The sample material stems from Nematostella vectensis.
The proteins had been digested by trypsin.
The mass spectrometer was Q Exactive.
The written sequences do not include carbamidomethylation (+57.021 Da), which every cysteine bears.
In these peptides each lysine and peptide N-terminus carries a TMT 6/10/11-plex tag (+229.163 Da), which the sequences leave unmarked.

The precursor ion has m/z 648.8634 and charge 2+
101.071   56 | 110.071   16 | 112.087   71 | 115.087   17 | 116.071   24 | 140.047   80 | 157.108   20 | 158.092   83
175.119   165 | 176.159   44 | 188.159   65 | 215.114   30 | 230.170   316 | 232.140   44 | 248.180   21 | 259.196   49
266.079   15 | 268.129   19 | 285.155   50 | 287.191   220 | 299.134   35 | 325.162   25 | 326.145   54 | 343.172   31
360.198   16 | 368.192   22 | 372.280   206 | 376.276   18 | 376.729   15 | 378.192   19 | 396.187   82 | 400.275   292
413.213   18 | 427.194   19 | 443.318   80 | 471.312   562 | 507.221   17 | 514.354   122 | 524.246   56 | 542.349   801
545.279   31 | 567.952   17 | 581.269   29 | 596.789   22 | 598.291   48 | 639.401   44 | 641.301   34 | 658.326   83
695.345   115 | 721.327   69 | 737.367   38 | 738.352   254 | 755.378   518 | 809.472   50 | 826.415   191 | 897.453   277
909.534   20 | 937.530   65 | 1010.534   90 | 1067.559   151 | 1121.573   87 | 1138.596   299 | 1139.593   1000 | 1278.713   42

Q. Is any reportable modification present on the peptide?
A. Yes, this peptide has oxidation on P6.

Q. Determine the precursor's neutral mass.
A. 1295.712 Da; that is (m/z − 1.00728) times 2.

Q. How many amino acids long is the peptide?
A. The peptide is 11 residues long.

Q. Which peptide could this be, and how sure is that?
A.
* GLAAPP[+15.9949]GQQGR - high, 90%

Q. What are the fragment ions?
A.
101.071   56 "Q immonium" | 110.071   16 "?" | 112.087   71 "R-NH3 immonium" | 115.087   17 "?" | 116.071   24 "?" | 140.047   80 "?" | 157.108   20 "y(1)-H2O" | 158.092   83 "y(1)-NH3"
175.119   165 "y(1)" | 176.159   44 "?" | 188.159   65 "?" | 215.114   30 "y(2)-NH3" | 230.170   316 "cleaved tag" | 232.140   44 "y(2)" | 248.180   21 "?" | 259.196   49 "a(1)"
266.079   15 "?" | 268.129   19 "PP[+15.9949]G internal" | 285.155   50 "?" | 287.191   220 "b(1)" | 299.134   35 "P[+15.9949]GQ internal" | 325.162   25 "?" | 326.145   54 "?" | 343.172   31 "y(3)-NH3"
360.198   16 "y(3)" | 368.192   22 "?" | 372.280   206 "a(2)" | 376.276   18 "?" | 376.729   15 "?" | 378.192   19 "y(7)++" | 396.187   82 "PP[+15.9949]GQ internal" | 400.275   292 "b(2)"
413.213   18 "?" | 427.194   19 "P[+15.9949]GQQ internal" | 443.318   80 "a(3)" | 471.312   562 "b(3)" | 507.221   17 "?" | 514.354   122 "a(4)" | 524.246   56 "PP[+15.9949]GQQ internal" | 542.349   801 "b(4)"
545.279   31 "y(5)" | 567.952   17 "?" | 581.269   29 "PP[+15.9949]GQQG internal" | 596.789   22 "?" | 598.291   48 "?" | 639.401   44 "b(5)" | 641.301   34 "y(6)-NH3" | 658.326   83 "y(6)"
695.345   115 "?" | 721.327   69 "?" | 737.367   38 "?" | 738.352   254 "y(7)-NH3" | 755.378   518 "y(7)" | 809.472   50 "b(7)" | 826.415   191 "y(8)" | 897.453   277 "y(9)"
909.534   20 "a(8)" | 937.530   65 "b(8)" | 1010.534   90 "y(10)" | 1067.559   151 "?" | 1121.573   87 "?" | 1138.596   299 "?" | 1139.593   1000 "?" | 1278.713   42 "?"

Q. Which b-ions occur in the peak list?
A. b1, b2, b3, b4, b5, b7 and b8.

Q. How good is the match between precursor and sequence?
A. Calculated m/z: 648.8647; error: -2.0 ppm.

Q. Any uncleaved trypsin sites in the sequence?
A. Zero missed sites.

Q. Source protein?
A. Uncharacterized protein (NEMVEDRAFT_v1g100890, A7S1F9), residues 12 to 22.